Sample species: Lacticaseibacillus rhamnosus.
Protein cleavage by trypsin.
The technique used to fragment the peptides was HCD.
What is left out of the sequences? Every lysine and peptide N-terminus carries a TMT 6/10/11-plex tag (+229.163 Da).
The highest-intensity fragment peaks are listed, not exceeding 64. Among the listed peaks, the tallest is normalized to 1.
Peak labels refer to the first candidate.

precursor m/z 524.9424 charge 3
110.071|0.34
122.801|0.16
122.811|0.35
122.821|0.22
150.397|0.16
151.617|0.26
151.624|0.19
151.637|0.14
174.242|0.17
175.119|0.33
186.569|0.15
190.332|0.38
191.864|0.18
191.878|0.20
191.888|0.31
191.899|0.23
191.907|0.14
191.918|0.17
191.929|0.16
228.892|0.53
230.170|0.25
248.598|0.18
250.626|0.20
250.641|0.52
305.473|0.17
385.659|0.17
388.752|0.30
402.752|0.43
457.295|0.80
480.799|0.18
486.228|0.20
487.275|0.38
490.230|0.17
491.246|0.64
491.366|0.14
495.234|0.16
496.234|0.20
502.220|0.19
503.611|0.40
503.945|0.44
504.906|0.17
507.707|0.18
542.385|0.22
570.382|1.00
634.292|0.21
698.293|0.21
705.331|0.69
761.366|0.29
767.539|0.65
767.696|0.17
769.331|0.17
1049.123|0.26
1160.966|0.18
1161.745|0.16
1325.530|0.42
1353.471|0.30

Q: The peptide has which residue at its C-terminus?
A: R, that is, arginine.

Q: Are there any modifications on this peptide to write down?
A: Modified: yes (oxidation on M9).

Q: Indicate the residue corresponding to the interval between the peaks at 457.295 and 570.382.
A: It works out to 113.087, which fits leucine or isoleucine (L/I) (residue mass 113.084).

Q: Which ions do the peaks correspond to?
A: 175.119 -> y1, 698.293 -> y5, 769.331 -> y6, 502.220 -> y8++, 457.295 -> b2, 570.382 -> b3, 402.752 -> b5++, 634.292 -> y5-CH4SO, 705.331 -> y6-CH4SO, 487.275 -> b7-NH3++, 542.385 -> a3, 503.611 -> parent-CH4SO+++, 110.071 -> imm H, 230.170 -> whole tag, 503.945 -> parent-CH4SO+++ M+1

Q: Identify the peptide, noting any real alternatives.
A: {"INLPHADNM[Oxidation]FR": "95%"}

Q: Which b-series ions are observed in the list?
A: b2, b3 and b5.